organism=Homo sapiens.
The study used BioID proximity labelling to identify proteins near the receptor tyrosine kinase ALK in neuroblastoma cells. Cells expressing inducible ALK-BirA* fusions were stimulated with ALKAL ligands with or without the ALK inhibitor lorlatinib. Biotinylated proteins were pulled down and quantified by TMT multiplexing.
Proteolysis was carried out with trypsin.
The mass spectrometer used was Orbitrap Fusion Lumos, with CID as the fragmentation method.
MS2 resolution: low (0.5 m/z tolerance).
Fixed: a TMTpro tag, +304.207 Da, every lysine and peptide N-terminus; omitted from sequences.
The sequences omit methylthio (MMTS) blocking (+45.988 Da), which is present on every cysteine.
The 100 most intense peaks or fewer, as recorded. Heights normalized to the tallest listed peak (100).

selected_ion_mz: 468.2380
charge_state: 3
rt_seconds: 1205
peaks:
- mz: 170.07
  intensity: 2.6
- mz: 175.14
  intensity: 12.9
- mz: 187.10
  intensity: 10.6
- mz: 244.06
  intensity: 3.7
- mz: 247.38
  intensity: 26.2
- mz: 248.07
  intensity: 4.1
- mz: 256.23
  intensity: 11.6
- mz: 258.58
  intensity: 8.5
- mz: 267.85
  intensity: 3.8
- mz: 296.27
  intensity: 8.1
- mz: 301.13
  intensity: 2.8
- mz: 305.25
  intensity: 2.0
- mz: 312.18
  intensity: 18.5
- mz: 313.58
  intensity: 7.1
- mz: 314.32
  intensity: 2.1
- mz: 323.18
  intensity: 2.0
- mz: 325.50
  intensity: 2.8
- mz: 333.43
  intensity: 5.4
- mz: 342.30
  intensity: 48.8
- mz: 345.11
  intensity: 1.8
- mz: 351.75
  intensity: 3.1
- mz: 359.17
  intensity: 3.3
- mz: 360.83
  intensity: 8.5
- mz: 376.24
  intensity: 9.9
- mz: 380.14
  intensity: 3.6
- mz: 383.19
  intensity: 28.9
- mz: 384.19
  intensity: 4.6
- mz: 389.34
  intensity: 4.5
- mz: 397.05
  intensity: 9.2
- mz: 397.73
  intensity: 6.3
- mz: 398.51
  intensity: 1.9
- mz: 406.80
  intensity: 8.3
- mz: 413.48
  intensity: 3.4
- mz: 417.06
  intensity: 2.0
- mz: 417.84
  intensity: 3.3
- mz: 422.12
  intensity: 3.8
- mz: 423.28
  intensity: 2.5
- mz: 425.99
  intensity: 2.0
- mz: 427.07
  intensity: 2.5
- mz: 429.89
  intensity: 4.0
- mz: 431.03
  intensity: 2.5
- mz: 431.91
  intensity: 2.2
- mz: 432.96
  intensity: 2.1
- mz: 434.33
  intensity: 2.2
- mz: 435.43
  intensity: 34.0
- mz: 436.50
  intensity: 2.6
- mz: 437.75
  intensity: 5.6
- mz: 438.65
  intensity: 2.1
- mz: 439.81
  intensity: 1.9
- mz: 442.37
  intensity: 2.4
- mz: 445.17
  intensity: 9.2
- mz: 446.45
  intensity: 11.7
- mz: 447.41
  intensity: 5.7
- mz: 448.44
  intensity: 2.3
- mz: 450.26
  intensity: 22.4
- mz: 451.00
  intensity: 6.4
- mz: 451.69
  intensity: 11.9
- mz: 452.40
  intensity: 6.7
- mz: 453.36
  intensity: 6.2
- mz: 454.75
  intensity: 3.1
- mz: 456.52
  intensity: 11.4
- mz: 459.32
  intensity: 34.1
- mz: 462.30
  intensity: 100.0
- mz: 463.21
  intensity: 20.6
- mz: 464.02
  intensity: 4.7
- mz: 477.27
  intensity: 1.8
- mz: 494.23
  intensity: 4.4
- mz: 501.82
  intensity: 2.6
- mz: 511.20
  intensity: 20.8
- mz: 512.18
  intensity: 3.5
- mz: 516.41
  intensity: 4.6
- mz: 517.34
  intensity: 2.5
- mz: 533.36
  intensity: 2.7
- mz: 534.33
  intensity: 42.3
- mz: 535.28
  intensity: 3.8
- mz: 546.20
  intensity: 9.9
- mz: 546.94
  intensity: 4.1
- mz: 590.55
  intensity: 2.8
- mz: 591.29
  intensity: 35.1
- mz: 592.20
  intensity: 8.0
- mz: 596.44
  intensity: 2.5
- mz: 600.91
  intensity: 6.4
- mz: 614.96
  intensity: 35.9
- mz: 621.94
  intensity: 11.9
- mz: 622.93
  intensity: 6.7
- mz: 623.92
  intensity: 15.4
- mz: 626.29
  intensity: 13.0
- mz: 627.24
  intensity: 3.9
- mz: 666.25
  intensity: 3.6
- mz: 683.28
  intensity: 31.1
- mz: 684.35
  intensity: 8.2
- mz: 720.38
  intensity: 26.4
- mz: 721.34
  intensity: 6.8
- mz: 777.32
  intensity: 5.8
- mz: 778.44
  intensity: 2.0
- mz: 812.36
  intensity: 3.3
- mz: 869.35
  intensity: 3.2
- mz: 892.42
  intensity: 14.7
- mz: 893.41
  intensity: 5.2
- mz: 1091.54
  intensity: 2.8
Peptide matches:
1. ASAGEGDQAHR (near certain, 99%)
Theoretical neutral mass: 1401.6921 Da
Error: +0.0 ppm
Share of listed intensity explained: 61%
Cleavages seen: 9 of 10
From protein: Synemin (SYNM, O15061)
Residues: 1507-1517
Neutral mass: 1401.692 Da
Stretches of unproven order: S2-A3
Labelled peaks: y1 175.14, y2 312.18, y3 383.19, y4 511.20, y4^2+ 256.23, y5 626.29, y6 683.28, y6^2+ 342.30, y7 812.36, y7^2+ 406.80, y8 869.35, y8^2+ 435.43, b1 376.24, b3 534.33, b4 591.29, b4^2+ 296.27, b5 720.38, b5^2+ 360.83, b6 777.32, b7 892.42, b9 1091.54, b9^2+ 546.20, b10^2+ 614.96, y4-NH3 494.23, b2-H2O 445.17, parent-H2O^3+ 462.30, y3 13C 384.19, y4 13C 512.18, b3 13C 535.28, b4 13C 592.20, y5 13C 627.24, y6 13C 684.35, b5 13C 721.34, b6 13C 778.44, b7 13C 893.41